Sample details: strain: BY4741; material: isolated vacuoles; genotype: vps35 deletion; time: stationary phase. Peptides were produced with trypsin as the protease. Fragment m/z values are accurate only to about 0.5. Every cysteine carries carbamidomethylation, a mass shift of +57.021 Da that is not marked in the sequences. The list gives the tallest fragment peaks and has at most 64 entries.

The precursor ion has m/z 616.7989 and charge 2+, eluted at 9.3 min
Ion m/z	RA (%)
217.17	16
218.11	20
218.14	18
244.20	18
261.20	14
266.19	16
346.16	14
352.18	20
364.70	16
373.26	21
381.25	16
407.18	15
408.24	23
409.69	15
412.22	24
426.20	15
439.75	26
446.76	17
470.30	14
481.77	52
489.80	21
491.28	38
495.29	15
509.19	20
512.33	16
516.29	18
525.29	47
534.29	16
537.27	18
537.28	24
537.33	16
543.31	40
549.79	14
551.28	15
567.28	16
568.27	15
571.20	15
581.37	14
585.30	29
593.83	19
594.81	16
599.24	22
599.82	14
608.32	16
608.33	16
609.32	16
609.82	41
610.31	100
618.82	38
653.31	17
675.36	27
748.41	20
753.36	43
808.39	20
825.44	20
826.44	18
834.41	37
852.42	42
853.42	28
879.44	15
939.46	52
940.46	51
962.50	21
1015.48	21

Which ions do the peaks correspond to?
- y3 +SKF, 381.25
- y5 +TV, 581.37
- y7 +ED, 825.44
- y8 +H, 962.50
- y8^2, 481.77
- b4, 408.24
- b5 +E, 537.28
- b7 +DT, 753.36
- b8 +V, 852.42
- b9 +S, 939.46
- y7-NH3, 808.39
- b8-H2O, 834.41
- b8+i, 853.42

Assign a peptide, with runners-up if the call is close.
GNVHEDTVSKF
Confidence: confident, 99%
Competing matches: none

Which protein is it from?
EH domain-containing and endocytosis protein 1 (EDE1, P34216), residues 913 to 923.

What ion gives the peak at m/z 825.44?
Ion: y7. m/z: 825.44. Corresponds to the last 7 residues (EDTVSKF), charge 1+.